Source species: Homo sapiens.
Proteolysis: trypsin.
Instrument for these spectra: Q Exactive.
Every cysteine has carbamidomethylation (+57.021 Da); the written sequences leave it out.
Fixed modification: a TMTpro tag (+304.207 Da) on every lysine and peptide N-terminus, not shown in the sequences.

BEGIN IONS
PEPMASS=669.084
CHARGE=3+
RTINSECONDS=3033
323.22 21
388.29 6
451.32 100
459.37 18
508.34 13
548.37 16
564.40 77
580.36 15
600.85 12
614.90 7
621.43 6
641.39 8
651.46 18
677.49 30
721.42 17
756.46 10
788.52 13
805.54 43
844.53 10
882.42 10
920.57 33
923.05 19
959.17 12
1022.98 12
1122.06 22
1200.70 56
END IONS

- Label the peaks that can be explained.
    451.32 y1
  564.40 y2
  1200.70 b8
  805.54 y4
  920.57 y5
  677.49 y3
  721.42 b10 2+
  788.52 y4-NH3
  600.85 b8 2+
  844.53 b5
  756.46 b4-NH3

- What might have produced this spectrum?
  ARQIALQDQLLK [confident]

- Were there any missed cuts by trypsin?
  1: after R2.